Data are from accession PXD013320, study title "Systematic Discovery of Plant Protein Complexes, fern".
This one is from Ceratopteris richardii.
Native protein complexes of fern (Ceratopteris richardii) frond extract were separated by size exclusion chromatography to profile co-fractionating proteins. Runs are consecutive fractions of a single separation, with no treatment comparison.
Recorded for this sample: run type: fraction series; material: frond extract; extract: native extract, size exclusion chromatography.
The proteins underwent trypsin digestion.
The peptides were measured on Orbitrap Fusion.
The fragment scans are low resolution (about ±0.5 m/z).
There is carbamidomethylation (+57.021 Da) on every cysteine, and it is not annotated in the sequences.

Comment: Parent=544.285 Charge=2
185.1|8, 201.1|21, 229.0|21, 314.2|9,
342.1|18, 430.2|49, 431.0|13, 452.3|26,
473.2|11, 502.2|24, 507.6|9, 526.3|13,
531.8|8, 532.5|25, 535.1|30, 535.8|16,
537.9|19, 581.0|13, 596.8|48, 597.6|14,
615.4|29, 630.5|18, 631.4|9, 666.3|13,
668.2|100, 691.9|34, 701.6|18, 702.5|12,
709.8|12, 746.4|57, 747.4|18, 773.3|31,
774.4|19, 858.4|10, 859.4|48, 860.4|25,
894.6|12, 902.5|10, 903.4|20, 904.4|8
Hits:
  DIIMLSHMK (prob. 98%)
Elemental formula: C47H82N12O13S2 | Calculated mass: 1086.5566 Da | Share of listed intensity explained: 37% | Neutral mass: 1086.555 Da
Assigned peaks:
185.1|8 n/a, 201.1|21 a2, 229.0|21 b2, 314.2|9 a3,
342.1|18 b3, 430.2|49 y7++, 431.0|13 n/a, 452.3|26 n/a,
473.2|11 b4, 502.2|24 y4, 507.6|9 n/a, 526.3|13 n/a,
531.8|8 n/a, 532.5|25 n/a, 535.1|30 n/a, 535.8|16 n/a,
537.9|19 n/a, 581.0|13 n/a, 596.8|48 n/a, 597.6|14 n/a,
615.4|29 y5, 630.5|18 n/a, 631.4|9 n/a, 666.3|13 n/a,
668.2|100 n/a, 691.9|34 n/a, 701.6|18 n/a, 702.5|12 n/a,
709.8|12 n/a, 746.4|57 y6, 747.4|18 y6 iso1, 773.3|31 n/a,
774.4|19 n/a, 858.4|10 n/a, 859.4|48 y7, 860.4|25 y7 iso1,
894.6|12 n/a, 902.5|10 n/a, 903.4|20 n/a, 904.4|8 n/a